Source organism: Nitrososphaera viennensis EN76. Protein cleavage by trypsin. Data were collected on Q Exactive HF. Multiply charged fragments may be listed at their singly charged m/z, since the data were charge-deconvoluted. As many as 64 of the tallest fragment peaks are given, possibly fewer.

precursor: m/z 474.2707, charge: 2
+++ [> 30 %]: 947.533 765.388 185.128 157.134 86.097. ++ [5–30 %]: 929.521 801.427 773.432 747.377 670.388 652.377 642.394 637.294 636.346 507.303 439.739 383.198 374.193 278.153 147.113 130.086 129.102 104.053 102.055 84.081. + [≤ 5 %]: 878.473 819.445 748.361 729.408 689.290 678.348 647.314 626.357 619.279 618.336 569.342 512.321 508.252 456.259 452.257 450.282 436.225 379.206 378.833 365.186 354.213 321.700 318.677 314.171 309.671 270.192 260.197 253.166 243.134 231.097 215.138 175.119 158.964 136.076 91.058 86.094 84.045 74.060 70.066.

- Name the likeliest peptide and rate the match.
  IREIGTMK
Match probability: 0.99

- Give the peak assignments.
  Imm-T at 74.060, Imm-E-H2O at 84.045, Imm-K-NH3 at 84.081, Imm-L/I at 86.097, Imm-E at 102.055, Imm-M at 104.053, y1-H2O at 129.102, y1-NH3 at 130.086, y1 at 147.113, b2-NH3 at 253.166, b2 at 270.192, y2 at 278.153, y4 at 436.225, internal REIG at 456.259, b4 at 512.321, b5 at 569.342, a6 at 642.394, b6-H2O at 652.377, b6 at 670.388, y6 at 678.348, a7 at 773.432, b7 at 801.427, p at 947.533

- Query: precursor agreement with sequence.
  The deviation from the calculated m/z of 474.2708 is -0.1 ppm.